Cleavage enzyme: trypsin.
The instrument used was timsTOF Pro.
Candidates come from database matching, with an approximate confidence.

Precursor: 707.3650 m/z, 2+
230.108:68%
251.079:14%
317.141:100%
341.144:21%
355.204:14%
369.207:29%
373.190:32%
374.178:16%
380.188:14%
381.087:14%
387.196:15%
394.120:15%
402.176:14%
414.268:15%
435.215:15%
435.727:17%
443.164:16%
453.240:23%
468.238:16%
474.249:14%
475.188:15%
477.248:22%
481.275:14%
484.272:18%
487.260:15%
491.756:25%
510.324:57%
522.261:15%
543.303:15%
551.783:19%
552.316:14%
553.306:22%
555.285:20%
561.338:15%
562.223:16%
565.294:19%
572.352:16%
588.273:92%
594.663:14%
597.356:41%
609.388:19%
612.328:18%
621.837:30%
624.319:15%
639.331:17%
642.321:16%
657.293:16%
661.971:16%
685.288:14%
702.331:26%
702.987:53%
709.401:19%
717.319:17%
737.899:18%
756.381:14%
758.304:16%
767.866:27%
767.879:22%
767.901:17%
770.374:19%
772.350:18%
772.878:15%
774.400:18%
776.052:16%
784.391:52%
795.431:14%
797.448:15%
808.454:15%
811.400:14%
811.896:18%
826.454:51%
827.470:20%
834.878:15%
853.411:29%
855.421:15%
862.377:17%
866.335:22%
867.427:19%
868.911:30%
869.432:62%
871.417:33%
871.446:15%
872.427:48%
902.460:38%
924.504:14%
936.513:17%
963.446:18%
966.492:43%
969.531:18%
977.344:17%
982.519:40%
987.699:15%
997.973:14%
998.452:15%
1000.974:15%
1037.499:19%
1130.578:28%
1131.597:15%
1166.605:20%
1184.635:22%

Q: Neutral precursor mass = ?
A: Taking the proton mass 1.00728 off the m/z and then multiplying by 2 gives 1412.715 Da.

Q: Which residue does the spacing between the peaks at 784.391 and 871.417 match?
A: They sit 87.026 apart, and that matches serine (S) (residue mass 87.032).

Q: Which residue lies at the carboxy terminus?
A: Asparagine (N)

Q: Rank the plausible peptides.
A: VLC(cam)SQPVSILSPN
Chance of being right: 99%
Competing matches: none

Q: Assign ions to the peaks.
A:
y3: 317.14
b5: 588.27
y2: 230.11
int. PVSIL: 510.32
b7: 784.39
y8: 826.45
b9-H2O: 966.49
int. PVSILS: 597.36
b8: 871.42
b3: 373.19
b8-H2O: 853.41
b11: 1184.64
b11-H2O: 1166.61
y6-H2O: 612.33
y9-H2O: 936.51
y5: 543.30
y8-H2O: 808.45

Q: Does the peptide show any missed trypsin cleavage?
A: Count: 0.

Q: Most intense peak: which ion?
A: The ion at m/z 317.141 is y3, corresponding to the last 3 residues (SPN), charge 1+.

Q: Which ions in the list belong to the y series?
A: y2, y3, y5 and y8.

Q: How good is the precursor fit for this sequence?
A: That is an error of -12.7 ppm, since the calculated m/z is 707.3740.